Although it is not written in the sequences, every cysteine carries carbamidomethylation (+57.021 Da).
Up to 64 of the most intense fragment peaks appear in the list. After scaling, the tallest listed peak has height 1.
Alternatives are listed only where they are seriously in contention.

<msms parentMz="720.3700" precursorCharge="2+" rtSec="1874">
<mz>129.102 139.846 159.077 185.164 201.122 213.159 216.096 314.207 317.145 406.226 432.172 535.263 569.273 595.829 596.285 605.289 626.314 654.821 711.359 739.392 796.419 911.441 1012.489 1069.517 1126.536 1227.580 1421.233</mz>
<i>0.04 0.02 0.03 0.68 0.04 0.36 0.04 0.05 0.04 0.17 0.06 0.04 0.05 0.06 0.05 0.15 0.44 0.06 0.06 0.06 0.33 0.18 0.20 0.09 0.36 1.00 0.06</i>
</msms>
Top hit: IVTGGTDGIGYSTAK
Estimated confidence: firm
Mods: none
Formula: C62H102N16O23
Monoisotopic mass: 1438.7304 Da
Intensity explained: 94%
Protein match: Polyprenol dehydrogenase (DHRSX, Q8N5I4)
Protein positions: 47-61
Taxon: Homo sapiens
Observed mass: 1438.725 Da
Peak annotations: 129.102: y1-18; 159.077: internal-TG; 185.164: a2; 201.122: y2-17; 213.159: b2; 216.096: internal-TGG; 314.207: b3; 317.145: internal-TGGT; 406.226: y4; 535.263: y11^2+; 605.289: y13-18^2+; 626.314: y6; 654.821: y14-18^2+; 711.359: p-18^2+; 739.392: y7; 796.419: y8; 911.441: y9; 1012.489: y10; 1069.517: y11; 1126.536: y12; 1227.580: y13

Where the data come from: Source organism: Homo sapiens. Fragmentation | HCD.